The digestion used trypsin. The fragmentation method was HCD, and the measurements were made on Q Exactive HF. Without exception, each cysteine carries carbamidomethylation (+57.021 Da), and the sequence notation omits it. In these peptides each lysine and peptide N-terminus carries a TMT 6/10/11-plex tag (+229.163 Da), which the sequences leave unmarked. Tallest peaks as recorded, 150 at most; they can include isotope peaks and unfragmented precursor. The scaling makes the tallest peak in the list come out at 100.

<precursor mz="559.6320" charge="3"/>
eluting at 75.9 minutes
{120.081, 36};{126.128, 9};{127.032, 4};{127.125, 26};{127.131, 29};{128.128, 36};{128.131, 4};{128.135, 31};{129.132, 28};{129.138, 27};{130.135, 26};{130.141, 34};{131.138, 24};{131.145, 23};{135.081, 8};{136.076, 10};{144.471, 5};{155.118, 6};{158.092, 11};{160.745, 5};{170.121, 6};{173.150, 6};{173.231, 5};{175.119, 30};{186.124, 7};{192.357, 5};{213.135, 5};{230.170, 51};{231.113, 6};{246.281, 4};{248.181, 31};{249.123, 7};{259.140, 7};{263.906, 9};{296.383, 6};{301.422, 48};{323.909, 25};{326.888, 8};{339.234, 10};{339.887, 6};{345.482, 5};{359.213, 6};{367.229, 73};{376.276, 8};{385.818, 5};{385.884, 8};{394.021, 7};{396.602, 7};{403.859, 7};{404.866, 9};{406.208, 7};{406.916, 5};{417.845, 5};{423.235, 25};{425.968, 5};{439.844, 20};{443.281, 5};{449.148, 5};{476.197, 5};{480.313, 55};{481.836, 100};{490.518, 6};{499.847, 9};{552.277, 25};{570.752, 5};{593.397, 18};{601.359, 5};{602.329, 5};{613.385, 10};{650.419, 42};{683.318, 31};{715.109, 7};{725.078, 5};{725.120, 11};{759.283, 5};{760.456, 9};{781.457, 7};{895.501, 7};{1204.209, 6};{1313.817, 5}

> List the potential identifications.
HLLGMNVMEFTR
Match confidence: very high, 99%

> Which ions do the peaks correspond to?
120.081,Imm-F
126.128,reporter ion
127.125,reporter ion
127.131,reporter ion
128.128,reporter ion
128.131,reporter ion
128.135,reporter ion
129.132,reporter ion
129.138,reporter ion
130.135,reporter ion
130.141,reporter ion
131.138,reporter ion
131.145,reporter ion
158.092,y1-NH3
175.119,y1
230.170,tag ion
231.113,internal FT-H2O
249.123,internal FT
259.140,y2-NH3
339.234,a1
367.229,b1
406.208,y3-NH3
423.235,y3
476.197,internal MNVM
480.313,b2
552.277,y4
593.397,b3
650.419,b4
683.318,y5
781.457,b5
895.501,b6

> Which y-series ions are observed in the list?
y1, y3, y4 and y5.

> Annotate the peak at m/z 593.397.
m/z 593.397 is due to b3, that is, the first 3 residues (HLL), charge 1+.